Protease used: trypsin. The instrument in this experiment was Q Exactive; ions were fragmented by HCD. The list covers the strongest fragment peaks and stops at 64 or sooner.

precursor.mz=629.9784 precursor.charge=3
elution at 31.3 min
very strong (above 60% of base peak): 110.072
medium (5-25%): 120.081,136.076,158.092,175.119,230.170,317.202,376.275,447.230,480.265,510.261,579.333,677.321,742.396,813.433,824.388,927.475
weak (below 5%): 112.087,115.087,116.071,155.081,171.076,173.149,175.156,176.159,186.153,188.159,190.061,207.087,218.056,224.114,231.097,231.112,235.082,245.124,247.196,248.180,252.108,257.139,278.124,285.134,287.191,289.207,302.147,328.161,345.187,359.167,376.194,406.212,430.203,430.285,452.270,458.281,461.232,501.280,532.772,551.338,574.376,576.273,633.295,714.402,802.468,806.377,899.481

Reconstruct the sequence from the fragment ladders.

Given a precursor m/z of 629.9784 and a charge of 3+, the neutral mass equals 1886.913 Da.

y ions read from the C-terminal end; the starting point is water plus a proton (19.018):
y1 175.119: +156.101 = R
y 376.194: +201.075 = tentatively N + S, order unknown
y 447.230: +71.036 = A
y 576.273: +129.043 = E
y 677.321: +101.048 = T
y 824.388: +147.067 = F
Going from the last y ion to the whole peptide (MH+): 1063.53 = an unread stretch

Beginning at a proton (1.007), read the b ions from the N-terminus:
b1 317.202: +316.195 = S with the terminal +229.16
b2 480.265: +163.063 = Y
b3 579.333: +99.068 = V
b4 742.396: +163.063 = Y
b5 813.433: +71.037 = A
b6 927.475: +114.042 = N

Joining the ladders at b 927.475 and y 824.388: 137.06 = H

Partial sequence: [TMT6plex]-SYVYANHFTEA[gap 201.075]R.

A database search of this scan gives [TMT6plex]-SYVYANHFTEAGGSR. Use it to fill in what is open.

Gap 201.075 -> GGS (201.075)
Total: 1886.911 Da calculated, 1886.913 Da from the precursor.

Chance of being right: 0.99
Assignments:
mz,ion
110.072,imm. H
112.087,imm. R-NH3
120.081,imm. F
136.076,imm. Y
158.092,y1-NH3
175.119,y1
224.114,NH-CO internal
230.170,tag ion
231.097,TE internal
245.124,y2-NH3
252.108,NH internal
257.139,HF-CO internal
285.134,HF internal
289.207,a1
302.147,y3-NH3
317.202,b1
359.167,y4-NH3
376.194,y4
430.203,y5-NH3
447.230,y5
452.270,a2
480.265,b2
532.772,b7²⁺
551.338,a3
576.273,y6
579.333,b3
677.321,y7
714.402,a4
742.396,b4
806.377,y8-H2O
813.433,b5
824.388,y8
899.481,a6
927.475,b6